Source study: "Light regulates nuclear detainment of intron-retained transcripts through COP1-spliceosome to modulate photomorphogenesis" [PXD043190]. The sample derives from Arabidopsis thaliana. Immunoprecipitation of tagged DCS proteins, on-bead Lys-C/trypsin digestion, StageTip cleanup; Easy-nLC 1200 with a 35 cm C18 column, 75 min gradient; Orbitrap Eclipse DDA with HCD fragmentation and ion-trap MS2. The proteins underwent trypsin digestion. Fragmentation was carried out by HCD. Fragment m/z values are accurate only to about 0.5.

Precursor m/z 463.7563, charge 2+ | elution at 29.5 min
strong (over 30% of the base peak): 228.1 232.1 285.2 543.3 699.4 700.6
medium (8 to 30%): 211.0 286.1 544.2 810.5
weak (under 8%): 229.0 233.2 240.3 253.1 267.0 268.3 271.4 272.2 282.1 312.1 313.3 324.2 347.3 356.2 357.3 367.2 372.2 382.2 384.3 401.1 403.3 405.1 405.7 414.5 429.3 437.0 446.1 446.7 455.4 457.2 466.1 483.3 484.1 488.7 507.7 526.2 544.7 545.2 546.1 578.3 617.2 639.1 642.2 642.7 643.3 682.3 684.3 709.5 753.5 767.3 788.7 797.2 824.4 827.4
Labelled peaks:
ion	m/z
y2+	232.1
y3+	347.3
y5+	543.3
y7+	699.4
y8+	827.4
b2+	228.1
b3+	285.2
b4+	384.3
y4-NH3+	429.3
y8-NH3+	810.5
b2-NH3+	211.0
b4-NH3+	367.2
y5+ 13C	544.2
Candidate peptides:
* VQGVPVDGR - 99%
Monoisotopic mass: 925.4981 Da
Mass error: -0.1 ppm
Share of listed intensity explained: 60%
Backbone bonds with an ion: 6 of 8
Taxon: Arabidopsis thaliana
Order not fixed by the main ion series: P5-V6, G8-R9